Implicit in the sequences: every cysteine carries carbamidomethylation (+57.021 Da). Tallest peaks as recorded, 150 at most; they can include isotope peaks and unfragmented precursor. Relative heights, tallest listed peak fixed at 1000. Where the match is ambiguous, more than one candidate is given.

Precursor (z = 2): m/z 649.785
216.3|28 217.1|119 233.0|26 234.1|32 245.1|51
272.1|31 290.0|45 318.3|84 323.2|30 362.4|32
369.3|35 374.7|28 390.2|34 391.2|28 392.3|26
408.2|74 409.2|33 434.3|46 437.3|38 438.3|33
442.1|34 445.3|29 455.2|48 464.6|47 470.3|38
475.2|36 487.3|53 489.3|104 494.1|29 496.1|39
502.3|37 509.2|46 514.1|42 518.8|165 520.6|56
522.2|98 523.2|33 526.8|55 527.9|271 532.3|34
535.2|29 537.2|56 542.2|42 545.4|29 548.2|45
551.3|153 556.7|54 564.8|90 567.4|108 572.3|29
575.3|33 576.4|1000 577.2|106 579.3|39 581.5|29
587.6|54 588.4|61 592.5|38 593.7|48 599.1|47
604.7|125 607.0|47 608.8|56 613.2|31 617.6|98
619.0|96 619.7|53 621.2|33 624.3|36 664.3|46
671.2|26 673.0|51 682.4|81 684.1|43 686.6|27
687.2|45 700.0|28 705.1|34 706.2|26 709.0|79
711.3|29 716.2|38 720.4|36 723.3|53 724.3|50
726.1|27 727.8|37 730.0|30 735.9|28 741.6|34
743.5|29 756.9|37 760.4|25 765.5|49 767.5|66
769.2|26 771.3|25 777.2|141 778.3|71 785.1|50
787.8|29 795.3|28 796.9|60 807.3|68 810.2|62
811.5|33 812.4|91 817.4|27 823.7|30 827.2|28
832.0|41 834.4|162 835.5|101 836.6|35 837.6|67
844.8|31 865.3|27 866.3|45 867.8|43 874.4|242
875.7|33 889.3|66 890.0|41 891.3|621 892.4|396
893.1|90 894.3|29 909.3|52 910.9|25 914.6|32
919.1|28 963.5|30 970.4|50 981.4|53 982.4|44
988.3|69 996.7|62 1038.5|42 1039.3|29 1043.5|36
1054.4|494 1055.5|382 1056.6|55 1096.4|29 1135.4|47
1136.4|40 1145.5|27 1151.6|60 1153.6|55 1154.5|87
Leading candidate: FPYGGCQGNGNK [firm, 99%]
Cleavages seen: 8 of 11
Observed mass: 1297.555 Da
Peptide ends: one end was not made by the enzyme
Order not fixed by the main ion series: G8-N9, G10-K12
What each peak is: a2 (217.1), b2 (245.1), y3 (318.3), b3-H2O (390.2), b3 (408.2), y5 (489.3), b5 (522.2), b5 iso1 (523.2), y10++ (527.9), y11++ (576.4), b6-H2O (664.3), b6 (682.4), y7 (777.2), y7 iso1 (778.3), b7 (810.2), y8 (834.4), y8 iso1 (835.5), y9-NH3 (874.4), y9 (891.3), y9 iso1 (892.4), b9 (981.4), y10 (1054.4), y10 iso1 (1055.5)

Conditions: The sample is from Homo sapiens. Experimental condition: material: blood plasma, immunodepleted of 14 abundant proteins. The proteins had been digested by trypsin. The instrument in this experiment was LTQ Orbitrap Elite; ions were fragmented by CID. Low-resolution MS/MS; allow 0.5 m/z on fragment masses.